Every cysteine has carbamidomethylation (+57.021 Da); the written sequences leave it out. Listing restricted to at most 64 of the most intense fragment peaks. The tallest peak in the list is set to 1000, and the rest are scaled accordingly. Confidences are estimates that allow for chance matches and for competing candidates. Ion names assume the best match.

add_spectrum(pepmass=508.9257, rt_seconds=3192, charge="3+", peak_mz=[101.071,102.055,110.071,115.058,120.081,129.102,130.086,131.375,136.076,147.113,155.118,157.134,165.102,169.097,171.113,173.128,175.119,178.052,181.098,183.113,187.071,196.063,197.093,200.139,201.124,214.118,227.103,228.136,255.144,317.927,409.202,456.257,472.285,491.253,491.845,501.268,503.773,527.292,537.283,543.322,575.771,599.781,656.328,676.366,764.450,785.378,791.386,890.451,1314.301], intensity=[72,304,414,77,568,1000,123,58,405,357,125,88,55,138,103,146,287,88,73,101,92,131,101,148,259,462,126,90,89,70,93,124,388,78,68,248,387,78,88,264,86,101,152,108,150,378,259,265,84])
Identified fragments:
y1 +K 147.11
y4 +HAT 456.26
y5 +A 527.29
y6 +E 656.33
y7 +E 785.38
y11(2+) 599.78
b2 +VN 214.12
y1-H2O 129.10
y1-NH3 130.09
y5-H2O(2+) 255.14
b2-NH3 197.09
imm E 102.06
imm H 110.07
Ranked matches:
1. VNLGENIEEAHATK [99%]
Modifications: none; Chemical formula: C64H105N19O24; Calculated monoisotopic mass: 1523.7580 Da; Error: -1.8 ppm; Backbone bonds with an ion: 7 of 13; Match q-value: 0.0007; From protein: Cytoskeleton-associated protein 2 (Ckap2, Q3V1H1); Protein's organism: Mus musculus; Observed mass: 1523.755 Da; Order not shown by the fragments: V1-N2, G4-I7, H11-T13

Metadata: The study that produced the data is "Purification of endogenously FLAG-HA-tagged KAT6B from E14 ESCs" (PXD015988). Organism of origin: Mus musculus. The sample was digested using trypsin. Instrument and fragmentation method: Orbitrap Fusion Lumos, HCD.